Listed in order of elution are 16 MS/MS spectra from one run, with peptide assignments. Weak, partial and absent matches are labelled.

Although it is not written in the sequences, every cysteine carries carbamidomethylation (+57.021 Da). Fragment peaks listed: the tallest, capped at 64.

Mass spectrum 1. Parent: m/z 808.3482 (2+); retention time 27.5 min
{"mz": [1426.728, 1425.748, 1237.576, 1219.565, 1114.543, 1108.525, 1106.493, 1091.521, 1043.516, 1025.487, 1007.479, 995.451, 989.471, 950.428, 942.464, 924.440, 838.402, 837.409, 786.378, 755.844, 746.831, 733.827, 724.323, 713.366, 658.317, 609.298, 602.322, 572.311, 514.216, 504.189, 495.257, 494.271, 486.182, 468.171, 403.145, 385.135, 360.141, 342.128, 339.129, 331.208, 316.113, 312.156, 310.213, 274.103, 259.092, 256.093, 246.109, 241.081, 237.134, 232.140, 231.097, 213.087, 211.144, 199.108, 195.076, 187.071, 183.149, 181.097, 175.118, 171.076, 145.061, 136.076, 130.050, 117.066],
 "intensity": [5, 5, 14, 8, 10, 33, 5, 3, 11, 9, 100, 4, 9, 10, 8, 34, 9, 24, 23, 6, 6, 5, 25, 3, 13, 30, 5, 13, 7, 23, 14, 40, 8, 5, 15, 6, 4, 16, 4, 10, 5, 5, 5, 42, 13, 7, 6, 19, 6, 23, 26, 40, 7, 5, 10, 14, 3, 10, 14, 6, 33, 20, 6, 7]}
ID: no confident match

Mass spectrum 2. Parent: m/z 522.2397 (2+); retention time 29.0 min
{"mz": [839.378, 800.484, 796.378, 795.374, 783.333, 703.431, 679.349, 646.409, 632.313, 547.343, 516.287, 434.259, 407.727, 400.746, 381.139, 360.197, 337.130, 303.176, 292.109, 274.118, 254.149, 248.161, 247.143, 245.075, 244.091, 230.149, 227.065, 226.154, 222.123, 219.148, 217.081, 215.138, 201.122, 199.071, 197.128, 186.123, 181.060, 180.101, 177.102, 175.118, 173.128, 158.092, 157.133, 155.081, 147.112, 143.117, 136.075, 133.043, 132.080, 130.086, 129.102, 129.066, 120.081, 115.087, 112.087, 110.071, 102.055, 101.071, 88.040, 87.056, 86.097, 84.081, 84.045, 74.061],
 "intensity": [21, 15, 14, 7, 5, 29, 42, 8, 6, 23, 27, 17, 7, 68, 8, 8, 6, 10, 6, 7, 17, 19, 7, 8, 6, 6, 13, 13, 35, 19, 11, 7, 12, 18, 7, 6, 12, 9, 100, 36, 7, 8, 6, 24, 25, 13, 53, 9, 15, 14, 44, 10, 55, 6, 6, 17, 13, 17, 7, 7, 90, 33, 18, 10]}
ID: no peptide assigned
Seems to contain ions of: EDPGVISVTK [z=2] - y1 147.112, b2 245.075, y2 248.161, y4 434.259, y5 547.343, y6 646.409, y7 703.431, y8 800.484

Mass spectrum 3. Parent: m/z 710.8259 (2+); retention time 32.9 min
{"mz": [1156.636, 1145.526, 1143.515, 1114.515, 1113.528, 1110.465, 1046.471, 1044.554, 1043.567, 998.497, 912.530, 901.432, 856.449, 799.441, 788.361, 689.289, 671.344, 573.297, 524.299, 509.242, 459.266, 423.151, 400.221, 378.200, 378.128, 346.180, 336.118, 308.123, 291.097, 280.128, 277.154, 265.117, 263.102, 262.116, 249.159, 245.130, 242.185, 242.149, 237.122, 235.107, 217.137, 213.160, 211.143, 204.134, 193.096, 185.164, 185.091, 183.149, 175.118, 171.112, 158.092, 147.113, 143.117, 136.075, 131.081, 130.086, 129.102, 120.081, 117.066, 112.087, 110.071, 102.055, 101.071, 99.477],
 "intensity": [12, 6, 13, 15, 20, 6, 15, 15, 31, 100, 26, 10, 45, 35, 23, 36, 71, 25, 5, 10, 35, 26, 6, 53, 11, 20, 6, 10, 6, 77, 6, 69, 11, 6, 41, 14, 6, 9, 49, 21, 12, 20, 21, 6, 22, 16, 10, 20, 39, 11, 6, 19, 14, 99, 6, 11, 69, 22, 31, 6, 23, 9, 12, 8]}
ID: unidentified

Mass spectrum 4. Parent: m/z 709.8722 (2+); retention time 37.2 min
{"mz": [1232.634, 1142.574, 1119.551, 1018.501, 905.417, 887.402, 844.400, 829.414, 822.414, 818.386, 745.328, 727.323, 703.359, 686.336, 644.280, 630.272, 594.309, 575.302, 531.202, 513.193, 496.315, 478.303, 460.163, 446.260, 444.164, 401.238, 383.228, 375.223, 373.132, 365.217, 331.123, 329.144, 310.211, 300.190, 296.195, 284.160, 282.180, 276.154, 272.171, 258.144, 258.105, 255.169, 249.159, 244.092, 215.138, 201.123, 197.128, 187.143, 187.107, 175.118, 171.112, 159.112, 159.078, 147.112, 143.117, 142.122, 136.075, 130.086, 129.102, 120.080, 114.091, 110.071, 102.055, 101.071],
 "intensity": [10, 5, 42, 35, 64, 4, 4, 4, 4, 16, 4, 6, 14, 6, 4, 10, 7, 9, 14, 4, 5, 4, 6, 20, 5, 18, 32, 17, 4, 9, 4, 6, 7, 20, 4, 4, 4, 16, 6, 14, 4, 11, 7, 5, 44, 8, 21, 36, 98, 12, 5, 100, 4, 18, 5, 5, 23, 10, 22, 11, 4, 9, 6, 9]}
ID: none found

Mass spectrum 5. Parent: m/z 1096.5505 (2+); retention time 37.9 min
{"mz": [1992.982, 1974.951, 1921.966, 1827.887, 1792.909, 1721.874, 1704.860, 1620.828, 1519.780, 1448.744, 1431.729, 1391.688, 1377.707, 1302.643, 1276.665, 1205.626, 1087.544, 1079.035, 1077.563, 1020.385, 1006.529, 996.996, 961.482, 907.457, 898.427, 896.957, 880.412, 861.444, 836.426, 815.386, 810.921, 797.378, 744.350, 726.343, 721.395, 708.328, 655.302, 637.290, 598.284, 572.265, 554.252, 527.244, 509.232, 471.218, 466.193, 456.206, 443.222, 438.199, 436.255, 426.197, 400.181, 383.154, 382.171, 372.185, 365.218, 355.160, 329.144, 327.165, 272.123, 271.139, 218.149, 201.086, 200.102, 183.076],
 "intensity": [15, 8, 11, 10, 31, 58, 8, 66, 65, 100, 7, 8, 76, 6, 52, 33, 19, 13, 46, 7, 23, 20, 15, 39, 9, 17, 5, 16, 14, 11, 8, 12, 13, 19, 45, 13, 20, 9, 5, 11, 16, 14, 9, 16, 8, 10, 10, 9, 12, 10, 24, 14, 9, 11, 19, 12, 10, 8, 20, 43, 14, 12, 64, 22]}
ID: no confident match

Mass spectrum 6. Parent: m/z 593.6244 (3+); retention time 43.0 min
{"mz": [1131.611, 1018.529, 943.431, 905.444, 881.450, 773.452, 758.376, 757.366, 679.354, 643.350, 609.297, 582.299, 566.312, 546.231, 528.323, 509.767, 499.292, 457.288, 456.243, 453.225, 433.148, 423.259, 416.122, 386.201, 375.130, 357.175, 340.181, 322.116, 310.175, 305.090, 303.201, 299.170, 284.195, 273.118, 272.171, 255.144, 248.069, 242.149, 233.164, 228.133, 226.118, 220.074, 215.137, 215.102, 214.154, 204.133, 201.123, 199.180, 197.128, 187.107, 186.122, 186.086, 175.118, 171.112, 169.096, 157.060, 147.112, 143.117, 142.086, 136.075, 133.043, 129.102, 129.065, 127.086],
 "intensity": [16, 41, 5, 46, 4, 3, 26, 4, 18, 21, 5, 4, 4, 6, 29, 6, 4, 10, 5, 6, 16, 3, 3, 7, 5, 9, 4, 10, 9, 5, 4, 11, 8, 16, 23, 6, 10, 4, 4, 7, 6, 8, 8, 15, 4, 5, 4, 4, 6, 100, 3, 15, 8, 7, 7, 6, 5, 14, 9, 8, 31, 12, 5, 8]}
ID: no confident match

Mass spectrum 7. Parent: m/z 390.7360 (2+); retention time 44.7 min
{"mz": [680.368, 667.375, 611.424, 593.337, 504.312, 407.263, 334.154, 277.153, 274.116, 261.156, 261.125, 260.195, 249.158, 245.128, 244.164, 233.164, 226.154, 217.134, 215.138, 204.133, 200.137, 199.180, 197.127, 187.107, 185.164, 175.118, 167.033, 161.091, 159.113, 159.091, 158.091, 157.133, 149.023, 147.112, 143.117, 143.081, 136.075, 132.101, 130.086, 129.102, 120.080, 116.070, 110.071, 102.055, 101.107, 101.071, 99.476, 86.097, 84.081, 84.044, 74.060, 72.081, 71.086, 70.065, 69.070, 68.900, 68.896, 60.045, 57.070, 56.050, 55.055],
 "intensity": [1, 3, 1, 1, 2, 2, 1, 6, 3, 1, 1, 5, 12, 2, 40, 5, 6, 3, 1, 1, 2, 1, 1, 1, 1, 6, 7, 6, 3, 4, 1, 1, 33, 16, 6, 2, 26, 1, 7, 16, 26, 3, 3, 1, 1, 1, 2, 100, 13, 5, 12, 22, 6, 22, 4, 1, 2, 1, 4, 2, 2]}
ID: none found

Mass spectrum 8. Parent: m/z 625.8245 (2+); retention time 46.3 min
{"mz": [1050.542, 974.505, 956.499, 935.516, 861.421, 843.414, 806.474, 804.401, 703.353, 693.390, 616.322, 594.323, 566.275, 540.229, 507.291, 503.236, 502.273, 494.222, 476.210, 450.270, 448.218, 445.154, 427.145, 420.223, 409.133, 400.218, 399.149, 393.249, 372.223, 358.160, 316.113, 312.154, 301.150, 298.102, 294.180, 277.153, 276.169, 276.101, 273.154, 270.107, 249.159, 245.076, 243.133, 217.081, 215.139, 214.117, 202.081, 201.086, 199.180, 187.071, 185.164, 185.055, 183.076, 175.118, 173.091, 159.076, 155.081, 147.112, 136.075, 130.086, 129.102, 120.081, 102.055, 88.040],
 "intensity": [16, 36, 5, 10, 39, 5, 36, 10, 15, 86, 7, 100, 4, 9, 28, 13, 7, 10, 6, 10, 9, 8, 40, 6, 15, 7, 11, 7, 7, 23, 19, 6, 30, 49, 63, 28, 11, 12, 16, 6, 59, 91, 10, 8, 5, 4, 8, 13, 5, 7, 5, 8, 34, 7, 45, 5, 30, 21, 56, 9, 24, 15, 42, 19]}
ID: DEANKTLANFK (favoured)
Identified fragments: {"a1": 88.040, "imm E": 102.055, "imm F": 120.081, "y1-18": 129.102, "y1-17": 130.086, "y1": 147.112, "a2": 217.081, "b2": 245.076, "y2-18": 276.169, "y2-17": 277.153, "y2": 294.180, "b3-18": 298.102, "b3": 316.113, "internal TLAN": 400.218, "y6": 693.390, "b8": 843.414}

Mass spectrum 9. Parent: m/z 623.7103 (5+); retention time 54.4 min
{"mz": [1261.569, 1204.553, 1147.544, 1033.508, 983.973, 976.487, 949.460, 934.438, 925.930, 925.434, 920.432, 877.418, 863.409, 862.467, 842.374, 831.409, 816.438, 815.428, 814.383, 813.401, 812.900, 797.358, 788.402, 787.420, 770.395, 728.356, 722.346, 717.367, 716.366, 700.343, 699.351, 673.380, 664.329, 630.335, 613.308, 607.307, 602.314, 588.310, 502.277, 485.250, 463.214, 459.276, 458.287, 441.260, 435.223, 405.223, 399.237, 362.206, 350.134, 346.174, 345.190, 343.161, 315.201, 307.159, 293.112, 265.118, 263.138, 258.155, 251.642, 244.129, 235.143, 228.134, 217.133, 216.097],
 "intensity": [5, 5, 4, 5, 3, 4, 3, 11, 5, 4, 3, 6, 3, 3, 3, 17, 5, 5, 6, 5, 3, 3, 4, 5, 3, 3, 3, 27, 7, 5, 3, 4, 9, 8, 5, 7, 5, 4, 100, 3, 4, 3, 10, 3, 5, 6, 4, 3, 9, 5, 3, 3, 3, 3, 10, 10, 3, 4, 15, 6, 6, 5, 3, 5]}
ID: unassigned

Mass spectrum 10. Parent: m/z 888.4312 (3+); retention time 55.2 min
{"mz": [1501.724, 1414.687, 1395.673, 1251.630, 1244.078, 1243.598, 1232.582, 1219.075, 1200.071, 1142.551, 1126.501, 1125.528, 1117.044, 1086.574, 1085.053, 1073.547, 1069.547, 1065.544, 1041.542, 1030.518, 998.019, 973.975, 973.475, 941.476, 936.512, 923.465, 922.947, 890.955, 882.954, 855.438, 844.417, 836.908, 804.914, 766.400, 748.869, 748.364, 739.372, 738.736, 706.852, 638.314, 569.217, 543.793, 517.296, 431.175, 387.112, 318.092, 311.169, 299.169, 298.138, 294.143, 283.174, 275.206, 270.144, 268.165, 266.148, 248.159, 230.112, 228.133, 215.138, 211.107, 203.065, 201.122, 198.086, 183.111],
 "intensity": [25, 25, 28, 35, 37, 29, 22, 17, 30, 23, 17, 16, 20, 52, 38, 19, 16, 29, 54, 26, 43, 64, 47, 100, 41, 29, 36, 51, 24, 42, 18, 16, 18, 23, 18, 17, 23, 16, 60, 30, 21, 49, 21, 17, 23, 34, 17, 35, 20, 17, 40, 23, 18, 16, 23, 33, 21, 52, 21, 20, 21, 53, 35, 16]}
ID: none found

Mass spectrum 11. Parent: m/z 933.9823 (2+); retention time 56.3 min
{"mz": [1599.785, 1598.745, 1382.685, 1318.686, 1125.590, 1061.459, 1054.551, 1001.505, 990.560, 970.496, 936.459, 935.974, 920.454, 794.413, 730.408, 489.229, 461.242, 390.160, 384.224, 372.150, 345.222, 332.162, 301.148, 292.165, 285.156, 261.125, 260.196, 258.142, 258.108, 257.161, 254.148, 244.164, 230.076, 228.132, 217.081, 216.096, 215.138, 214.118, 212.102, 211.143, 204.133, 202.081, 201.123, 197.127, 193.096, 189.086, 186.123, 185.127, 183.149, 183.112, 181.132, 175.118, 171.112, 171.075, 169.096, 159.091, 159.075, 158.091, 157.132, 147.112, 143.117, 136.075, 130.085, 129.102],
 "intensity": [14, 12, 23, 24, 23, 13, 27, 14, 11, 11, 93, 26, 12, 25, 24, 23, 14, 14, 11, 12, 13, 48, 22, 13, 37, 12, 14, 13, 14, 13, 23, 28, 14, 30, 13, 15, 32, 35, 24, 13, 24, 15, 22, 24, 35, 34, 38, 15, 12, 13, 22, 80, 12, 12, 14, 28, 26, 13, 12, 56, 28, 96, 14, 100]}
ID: unassigned

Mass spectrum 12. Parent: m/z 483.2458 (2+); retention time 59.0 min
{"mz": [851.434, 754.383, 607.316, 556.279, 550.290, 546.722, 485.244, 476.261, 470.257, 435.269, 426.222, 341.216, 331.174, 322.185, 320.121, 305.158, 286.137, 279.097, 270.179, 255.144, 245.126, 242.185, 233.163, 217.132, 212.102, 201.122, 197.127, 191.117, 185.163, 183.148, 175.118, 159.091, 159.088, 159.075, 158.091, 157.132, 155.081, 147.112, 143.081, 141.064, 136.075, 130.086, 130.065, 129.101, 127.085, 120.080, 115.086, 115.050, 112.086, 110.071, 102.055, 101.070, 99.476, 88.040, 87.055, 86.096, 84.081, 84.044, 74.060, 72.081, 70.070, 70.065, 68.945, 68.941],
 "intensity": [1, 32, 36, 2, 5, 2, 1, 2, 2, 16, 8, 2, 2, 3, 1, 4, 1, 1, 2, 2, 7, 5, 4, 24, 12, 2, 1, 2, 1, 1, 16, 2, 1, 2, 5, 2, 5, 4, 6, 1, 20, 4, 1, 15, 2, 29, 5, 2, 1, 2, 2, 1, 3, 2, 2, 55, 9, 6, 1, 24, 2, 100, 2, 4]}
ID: GGPFGDLFR (probable)
Theoretical neutral mass: 964.4767 Da
Precursor mass error: +0.4 ppm
Identified fragments: {"imm P": 70.065, "imm L/I": 86.096, "a2": 87.055, "imm D": 88.040, "imm R-17": 112.086, "b2": 115.050, "imm F": 120.080, "internal GP-28": 127.085, "internal GP": 155.081, "y1-17": 158.091, "y1": 175.118, "b3": 212.102, "internal PF-28": 217.132, "internal PF": 245.126, "internal GDL": 286.137, "y2-17": 305.158, "internal FGD": 320.121, "y2": 322.185, "y7(2+)": 426.222, "y3": 435.269, "y4": 550.290, "y5": 607.316, "y6": 754.383, "y7": 851.434}

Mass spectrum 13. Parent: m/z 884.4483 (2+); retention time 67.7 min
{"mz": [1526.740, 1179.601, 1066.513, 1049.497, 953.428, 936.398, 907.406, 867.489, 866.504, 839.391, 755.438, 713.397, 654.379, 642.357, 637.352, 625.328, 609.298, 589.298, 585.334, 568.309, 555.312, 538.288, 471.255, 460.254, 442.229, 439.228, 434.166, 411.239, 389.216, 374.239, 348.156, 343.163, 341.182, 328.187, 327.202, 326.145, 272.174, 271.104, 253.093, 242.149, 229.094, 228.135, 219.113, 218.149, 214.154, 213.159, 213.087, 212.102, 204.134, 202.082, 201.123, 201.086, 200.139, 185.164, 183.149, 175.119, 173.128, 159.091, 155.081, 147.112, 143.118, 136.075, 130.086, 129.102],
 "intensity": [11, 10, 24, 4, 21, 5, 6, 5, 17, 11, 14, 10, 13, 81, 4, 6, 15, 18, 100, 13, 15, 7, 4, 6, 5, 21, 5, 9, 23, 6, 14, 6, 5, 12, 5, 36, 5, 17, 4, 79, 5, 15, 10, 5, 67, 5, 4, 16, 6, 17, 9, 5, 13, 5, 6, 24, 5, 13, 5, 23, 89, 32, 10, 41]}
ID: KIKADHEEDLEQNAK (favoured)
Identified fragments: {"y1-18": 129.102, "y1-17": 130.086, "y1": 147.112, "y2-18": 200.139, "y2-17": 201.123, "y2": 218.149, "y4": 460.254, "y5": 589.298, "b9-17": 1049.497, "b9": 1066.513, "b10": 1179.601}

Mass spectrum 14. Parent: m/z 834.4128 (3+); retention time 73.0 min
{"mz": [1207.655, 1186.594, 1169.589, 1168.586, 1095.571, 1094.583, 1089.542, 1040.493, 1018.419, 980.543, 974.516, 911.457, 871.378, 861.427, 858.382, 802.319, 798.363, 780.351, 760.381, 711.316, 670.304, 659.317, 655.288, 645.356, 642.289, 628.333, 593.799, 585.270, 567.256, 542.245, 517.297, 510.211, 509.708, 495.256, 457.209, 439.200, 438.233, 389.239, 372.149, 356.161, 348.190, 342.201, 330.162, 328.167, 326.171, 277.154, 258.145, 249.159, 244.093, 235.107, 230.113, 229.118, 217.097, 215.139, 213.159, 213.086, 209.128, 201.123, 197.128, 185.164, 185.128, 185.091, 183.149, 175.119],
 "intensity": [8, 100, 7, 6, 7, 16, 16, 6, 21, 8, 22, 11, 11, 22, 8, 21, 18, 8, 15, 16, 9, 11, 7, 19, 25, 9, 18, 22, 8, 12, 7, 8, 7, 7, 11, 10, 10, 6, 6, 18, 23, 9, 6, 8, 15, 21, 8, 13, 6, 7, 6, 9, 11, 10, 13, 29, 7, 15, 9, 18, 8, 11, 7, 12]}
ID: no peptide assigned

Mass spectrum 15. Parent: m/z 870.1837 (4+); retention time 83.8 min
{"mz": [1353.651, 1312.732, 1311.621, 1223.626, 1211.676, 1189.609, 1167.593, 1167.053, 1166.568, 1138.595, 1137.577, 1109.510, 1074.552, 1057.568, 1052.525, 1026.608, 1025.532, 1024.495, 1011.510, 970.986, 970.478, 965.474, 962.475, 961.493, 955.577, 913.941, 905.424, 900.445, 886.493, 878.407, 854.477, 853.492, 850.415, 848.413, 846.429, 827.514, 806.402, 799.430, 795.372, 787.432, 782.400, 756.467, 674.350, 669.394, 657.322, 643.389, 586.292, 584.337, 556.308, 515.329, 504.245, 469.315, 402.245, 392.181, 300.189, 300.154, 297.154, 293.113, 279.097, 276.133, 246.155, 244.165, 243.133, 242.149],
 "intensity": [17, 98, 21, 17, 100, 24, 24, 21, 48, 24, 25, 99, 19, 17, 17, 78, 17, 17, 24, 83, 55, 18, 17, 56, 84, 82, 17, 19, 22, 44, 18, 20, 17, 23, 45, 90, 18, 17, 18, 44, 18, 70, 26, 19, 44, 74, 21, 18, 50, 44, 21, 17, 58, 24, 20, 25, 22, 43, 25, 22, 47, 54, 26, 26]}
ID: unknown
Seems to contain ions of: QFDIVALVQGGGLTGQAQAIQLGVAR [z=3] - y2 246.155, b2 276.133, y4 402.245, b4 504.245, y5 515.329, y6 643.389, b6 674.350, b7 787.432, y8 827.514, y10 1026.608, y13 1312.732

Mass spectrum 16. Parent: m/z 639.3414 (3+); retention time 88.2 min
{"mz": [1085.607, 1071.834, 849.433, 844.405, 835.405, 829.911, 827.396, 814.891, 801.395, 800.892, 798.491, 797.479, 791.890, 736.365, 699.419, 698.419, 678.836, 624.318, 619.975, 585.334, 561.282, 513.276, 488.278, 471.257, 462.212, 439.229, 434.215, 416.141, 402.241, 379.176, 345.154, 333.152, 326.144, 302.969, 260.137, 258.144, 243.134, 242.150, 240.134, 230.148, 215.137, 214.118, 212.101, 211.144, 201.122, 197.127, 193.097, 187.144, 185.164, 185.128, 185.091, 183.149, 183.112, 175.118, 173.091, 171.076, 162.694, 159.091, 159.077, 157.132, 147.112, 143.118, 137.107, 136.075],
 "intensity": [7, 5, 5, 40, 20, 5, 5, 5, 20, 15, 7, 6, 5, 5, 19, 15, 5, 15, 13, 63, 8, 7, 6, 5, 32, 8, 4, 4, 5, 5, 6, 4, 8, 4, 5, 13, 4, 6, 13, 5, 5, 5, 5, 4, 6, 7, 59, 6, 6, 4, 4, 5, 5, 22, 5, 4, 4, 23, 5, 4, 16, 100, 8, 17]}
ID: no confident match

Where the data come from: The material is from Phaeodactylum tricornutum. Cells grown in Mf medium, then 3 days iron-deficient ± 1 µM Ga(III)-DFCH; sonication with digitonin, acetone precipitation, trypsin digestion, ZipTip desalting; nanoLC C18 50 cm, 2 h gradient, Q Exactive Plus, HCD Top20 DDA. Recorded for this sample: material: cells. The sample was digested using trypsin. Recorded on Q Exactive Plus.